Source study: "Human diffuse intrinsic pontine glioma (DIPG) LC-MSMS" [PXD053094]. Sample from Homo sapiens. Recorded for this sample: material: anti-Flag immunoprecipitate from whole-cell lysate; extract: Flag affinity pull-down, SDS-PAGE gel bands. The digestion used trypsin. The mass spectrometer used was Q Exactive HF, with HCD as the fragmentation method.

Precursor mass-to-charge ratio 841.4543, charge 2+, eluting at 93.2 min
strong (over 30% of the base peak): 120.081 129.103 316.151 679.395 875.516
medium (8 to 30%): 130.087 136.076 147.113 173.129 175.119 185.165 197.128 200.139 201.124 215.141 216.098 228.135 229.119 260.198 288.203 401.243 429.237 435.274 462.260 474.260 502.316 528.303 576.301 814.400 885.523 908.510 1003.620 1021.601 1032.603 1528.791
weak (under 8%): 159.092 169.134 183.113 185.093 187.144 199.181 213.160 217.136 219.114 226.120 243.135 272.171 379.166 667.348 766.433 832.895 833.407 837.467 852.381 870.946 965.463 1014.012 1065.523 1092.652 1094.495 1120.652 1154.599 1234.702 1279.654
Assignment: SLDIVC[Trioxidation]KPVPFFLR
Certainty: 90%
Other contenders: none
Elemental formula: C78H124N18O21S
Calculated mass: 1680.8909 Da
Precursor mass error: +1.9 ppm
Explained intensity: 52%
Bonds covered: 10 of 13
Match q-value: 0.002
Source protein: Large ribosomal subunit protein uL15m (MRPL15, Q9P015)
Protein positions: 183-196
Measured neutral mass: 1680.894 Da
Residues the ladder does not order: S1-L2, P8-V9, P10-F11
Fragment ions: 175.119: y1 +R, 288.203: y2 +L, 435.274: y3 +F, 679.395: y5 +PF, 875.516: y7 +PV, 1003.620: y8 +K, 502.316: y8(2+), 1154.599: y9 +C[Trioxidation], 201.124: b2 +SL, 316.151: b3 +D, 429.237: b4 +I, 528.303: b5 +V, 183.113: b2-H2O, 173.129: a2, 401.243: a4, 169.134: int. PV-CO, 185.165: int. IV-CO, 197.128: int. PV, 213.160: int. IV, 229.119: int. LD, 379.166: int. VC[Trioxidation]K, 120.081: Imm-F